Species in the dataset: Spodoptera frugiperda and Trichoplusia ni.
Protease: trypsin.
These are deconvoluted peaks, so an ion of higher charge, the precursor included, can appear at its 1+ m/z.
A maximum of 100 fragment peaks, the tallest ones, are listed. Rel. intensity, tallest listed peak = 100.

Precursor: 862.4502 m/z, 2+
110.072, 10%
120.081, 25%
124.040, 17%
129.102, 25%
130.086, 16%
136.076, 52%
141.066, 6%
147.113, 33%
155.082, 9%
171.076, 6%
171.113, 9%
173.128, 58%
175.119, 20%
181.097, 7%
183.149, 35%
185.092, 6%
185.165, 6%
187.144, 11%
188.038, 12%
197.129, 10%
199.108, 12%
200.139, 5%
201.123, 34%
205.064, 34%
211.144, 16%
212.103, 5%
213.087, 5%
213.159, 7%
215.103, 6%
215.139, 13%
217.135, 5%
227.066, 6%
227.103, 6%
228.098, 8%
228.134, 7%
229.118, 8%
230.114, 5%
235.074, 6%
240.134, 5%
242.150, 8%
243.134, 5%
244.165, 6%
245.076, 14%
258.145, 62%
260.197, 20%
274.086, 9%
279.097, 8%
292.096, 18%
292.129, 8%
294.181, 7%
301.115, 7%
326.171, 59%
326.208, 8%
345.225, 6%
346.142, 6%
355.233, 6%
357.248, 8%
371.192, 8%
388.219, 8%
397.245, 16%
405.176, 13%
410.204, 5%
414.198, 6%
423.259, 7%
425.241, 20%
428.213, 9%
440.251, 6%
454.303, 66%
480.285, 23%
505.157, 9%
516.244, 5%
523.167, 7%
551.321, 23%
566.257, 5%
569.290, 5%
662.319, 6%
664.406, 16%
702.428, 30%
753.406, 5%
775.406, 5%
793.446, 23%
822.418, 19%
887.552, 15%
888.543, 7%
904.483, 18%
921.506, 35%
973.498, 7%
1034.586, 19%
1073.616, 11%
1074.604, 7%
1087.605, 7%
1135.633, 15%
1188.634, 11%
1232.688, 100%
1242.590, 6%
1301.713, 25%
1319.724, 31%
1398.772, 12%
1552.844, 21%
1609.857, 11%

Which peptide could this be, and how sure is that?
SLGM[Oxidation]SPTIQELAGYLK
Certainty: 99%

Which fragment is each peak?
129.102	y1-H2O
130.086	y1-NH3
136.076	immonium Y
147.113	y1
171.113	int(LG)
173.128	a2
181.097	int(PT-H2O)
185.092	int(SP)
187.144	int(TI-CO)
197.129	int(TI-H2O)
199.108	int(PT)
201.123	b2
205.064	int(GM[Oxidation])
215.139	int(TI)
235.074	int(M[Oxidation]S)
240.134	b3-H2O
242.150	int(IQ)
243.134	int(EL)
258.145	b3
260.197	y2
274.086	int(GM[Oxidation]S-H2O)
292.096	int(GM[Oxidation]S)
292.129	int(AGY)
371.192	int(IQE)
405.176	b4
423.259	y3
428.213	b5-CH4SO
440.251	int(PTIQ)
480.285	y4
551.321	y5
569.290	int(PTIQE)
664.406	y6
793.446	y7
904.483	y8-NH3
921.506	y8
1034.586	y9
1135.633	y10
1232.688	y11
1301.713	y12-H2O
1319.724	y12